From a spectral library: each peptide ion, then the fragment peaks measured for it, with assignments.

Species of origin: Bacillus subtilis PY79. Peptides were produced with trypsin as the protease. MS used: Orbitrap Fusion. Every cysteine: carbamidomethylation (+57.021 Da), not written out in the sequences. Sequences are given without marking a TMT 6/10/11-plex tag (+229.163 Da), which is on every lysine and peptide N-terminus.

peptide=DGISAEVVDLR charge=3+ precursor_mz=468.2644
102.0550	11	imm E
136.0758	3	?
145.0608	2	?
158.0925	6	y1-NH3
159.0765	3	SA internal
171.1493	3	?
173.0558	7	?
173.0921	3	AE-CO internal
175.1190	25	y1
178.2303	2	?
183.1129	6	IS-H2O internal
187.1443	5	?
197.1286	2	?
201.0872	4	AE internal
201.1235	9	IS internal
202.1390	2	?
211.1079	2	EV-H2O internal
215.1028	2	VD internal
219.1349	2	?
229.1185	3	EV internal
230.1704	9	intact tag
241.0821	3	?
248.1810	2	?
259.2620	10	?
259.2745	9	?
271.1769	8	y2-NH3
288.1197	2	SAE internal
288.2035	100	y2
296.1974	2	?
311.2187	3	?
314.1716	2	VVD internal
345.1978	9	b1
374.2246	4	a2
376.2766	6	?
386.2043	4	y3-NH3
402.2195	44	b2
403.2300	12	y3
419.2464	3	?
433.1919	2	?
451.2027	2	?
463.3087	2	?
487.3091	36	a3
502.2998	25	y4
515.3041	37	b3
529.2297	2	?
558.3470	3	?
572.3256	2	?
574.3414	9	a4
584.3261	48	b4-H2O
601.3685	22	y5
602.3363	47	b4
627.3681	2	?
645.3788	14	a5
655.3636	10	b5-H2O
673.3740	32	b5
712.4009	7	y6-H2O
721.3957	4	?
730.4118	15	y6
773.3827	2	?
774.4223	13	a6
801.4478	4	y7
802.4174	38	b6
888.4805	2	y8
901.4839	2	b7
Conf.: 0.99

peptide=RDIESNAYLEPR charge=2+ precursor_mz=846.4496
110.0711	7	?
112.0871	5	imm R-NH3
115.0868	4	?
136.0759	15	imm Y
140.0820	6	?
150.1133	5	?
156.0770	11	?
158.0926	8	y1-NH3
175.1192	28	y1
176.1599	6	?
230.1706	17	intact tag
254.1618	5	y2-H2O
255.1457	31	y2-NH3
259.2675	73	?
272.1723	100	y2
344.2502	18	?
366.1784	4	?
386.2721	11	b1
473.2559	4	?
484.2729	18	b2-NH3
494.2755	5	?
494.7773	7	?
501.2997	11	b2
508.7745	5	?
579.3002	7	?
589.8055	8	b8 2+
590.3070	12	?
597.3577	5	b3-NH3
646.8487	7	?
650.3351	9	?
711.3708	6	?
726.4001	10	b4-NH3
743.4255	7	b4
813.4343	5	b5-NH3
825.9427	4	?
837.9377	7	precursor-NH3 2+
838.4393	49	?
916.5072	4	a6
927.4740	9	b6-NH3
944.5013	21	b6
949.4740	9	y8
987.5434	9	a7
998.5123	11	b7-NH3
1015.5378	38	b7
1079.5203	5	?
1133.5791	4	?
1150.6049	22	a8
1161.5753	9	b8-NH3
1162.5784	9	b8-NH3 isotope
1178.6019	10	b8
1179.6050	10	b8 isotope
1192.6028	15	?
1263.6890	10	a9
1264.6920	13	a9 isotope
1291.6841	6	b9
1306.6277	10	y11
1392.7308	6	a10
1393.7360	37	?
1403.6984	5	b10-NH3
1420.7266	11	b10
1421.7296	20	?
1475.7303	5	?
1517.7444	24	?
1534.7699	9	?
Conf.: 0.99

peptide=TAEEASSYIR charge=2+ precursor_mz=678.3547
110.0712	5	?
116.0705	3	?
136.0756	11	imm Y
143.1178	18	?
158.0923	3	y1-NH3
173.0921	2	?
175.1189	18	y1
176.1596	6	?
188.1597	5	?
214.1551	10	?
230.1703	30	intact tag
242.1500	12	?
248.1809	6	?
259.2722	100	?
271.1766	4	y2-NH3
303.2233	3	a1
331.2182	7	b1
341.2189	4	?
359.2131	5	?
369.1887	3	?
376.2761	7	?
402.2555	3	b2
444.3025	3	?
525.2899	2	?
531.2984	9	b3
543.3019	3	?
601.3401	3	?
632.3466	2	a4
660.3421	12	b4
696.3692	7	y6
731.3788	8	b5
800.4000	3	b6-H2O
818.4113	9	b6
825.4117	8	y7
840.4226	3	?
869.4231	2	?
876.5204	2	?
877.4492	4	a7
887.4332	11	b7-H2O
898.4412	3	?
905.4438	12	b7
940.4937	2	?
954.4551	3	y8
983.4265	2	?
997.5333	2	?
998.5112	3	?
1025.4919	8	y9
1040.5109	4	a8
1050.4950	4	b8-H2O
1062.5851	3	?
1068.5078	4	b8
1126.5416	8	?
1154.5551	2	?
1162.5402	3	?
1168.6053	2	?
1179.5687	2	?
1180.5573	13	?
1197.5848	19	?
1198.5781	34	?
1226.6508	3	?
1311.6785	2	?
1326.6931	2	?
1337.6991	4	?
1355.7102	49	precursor
Conf.: 0.99

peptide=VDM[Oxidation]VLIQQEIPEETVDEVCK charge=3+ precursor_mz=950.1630
101.0708	5	imm Q
110.0711	5	?
136.0755	6	?
143.0816	5	?
175.1192	10	?
176.1599	5	?
199.1080	11	PE-CO internal
227.1030	18	PE internal
230.1705	38	intact tag
239.1144	5	?
240.0983	14	QE-H2O internal
241.0823	6	?
242.1503	5	IQ internal
256.1659	6	?
257.1248	7	QQ internal
258.1089	9	QE internal
259.2687	100	?
329.2393	4	b1
356.1458	15	PEE internal
368.1571	5	QQE-H2O internal
369.1410	4	?
376.2764	28	y1
386.1675	5	QQE internal
395.2039	6	?
433.2979	6	?
439.1831	12	?
444.2663	17	b2
457.1942	7	PEET internal
473.3298	5	?
486.3409	13	?
527.3031	6	b3-CH4SO
536.3073	41	y2
591.3023	21	b3
593.8830	4	?
598.3776	6	?
626.3726	16	b4-CH4SO
635.3757	20	y3
658.4025	8	?
662.3752	10	a4
690.3704	57	b4
711.4620	5	?
715.9170	5	?
739.4563	34	b5-CH4SO
746.4080	5	y4-H2O
764.4186	24	y4
775.4597	8	a5
803.4544	89	b5
852.5402	22	b6-CH4SO
879.4451	38	y5
888.5424	5	a6
916.5385	50	b6
929.0396	14	?
942.0288	14	?
978.5139	12	y6
980.6001	13	b7-CH4SO
1044.5931	22	b7
1079.5615	13	y7
1108.6575	5	b8-CH4SO
1172.6639	8	b8
1237.6981	16	b9-CH4SO
1301.6945	14	b9
1429.8208	12	?
1434.6991	29	y10
1544.8490	4	?
Conf.: 0.99